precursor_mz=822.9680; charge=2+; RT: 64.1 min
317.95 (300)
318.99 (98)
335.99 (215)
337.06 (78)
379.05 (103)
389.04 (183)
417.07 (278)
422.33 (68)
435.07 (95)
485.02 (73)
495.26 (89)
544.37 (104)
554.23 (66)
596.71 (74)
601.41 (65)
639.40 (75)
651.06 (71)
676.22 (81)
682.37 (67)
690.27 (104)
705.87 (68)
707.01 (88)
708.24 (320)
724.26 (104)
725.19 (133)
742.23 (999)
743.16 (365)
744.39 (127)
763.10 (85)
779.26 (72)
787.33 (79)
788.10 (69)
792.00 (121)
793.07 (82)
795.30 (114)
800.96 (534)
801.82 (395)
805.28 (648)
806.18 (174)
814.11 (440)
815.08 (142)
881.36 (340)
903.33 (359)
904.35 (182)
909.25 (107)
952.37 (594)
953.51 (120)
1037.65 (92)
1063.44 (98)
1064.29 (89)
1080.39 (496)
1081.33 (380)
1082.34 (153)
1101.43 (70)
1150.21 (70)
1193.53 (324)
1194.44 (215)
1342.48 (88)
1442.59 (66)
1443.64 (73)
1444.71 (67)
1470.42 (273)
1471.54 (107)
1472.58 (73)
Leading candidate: AYTVIQARPTAGLQR (confidence 99%)
Chemical formula: C72H121N23O21; Explained intensity: 38%; Bond coverage: 9 of 14; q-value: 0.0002; Protein match: Cell shape-determining protein MreC (mreC, P16926); Taxon: Escherichia coli
Fragment assignments:
544.37: y5
742.23: y7
485.02: y9(2+)
705.87: y13(2+)
787.33: y14(2+)
335.99: b3
435.07: b4
676.22: b6
903.33: b8
1101.43: b10
1342.48: b13
1470.42: b14
724.26: y7-18
725.19: y7-17
596.71: y11-18(2+)
317.95: b3-18
417.07: b4-18
1442.59: a14
814.11: parent-18(2+)
743.16: y7 isotope
904.35: b8 isotope
1471.54: b14 isotope

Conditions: Source organism: Escherichia coli. Sample details: material: cells. For digestion, trypsin was used. Spectra were acquired by CID fragmentation; the instrument was LTQ Orbitrap Elite. MS2 resolution: low (0.5 m/z tolerance).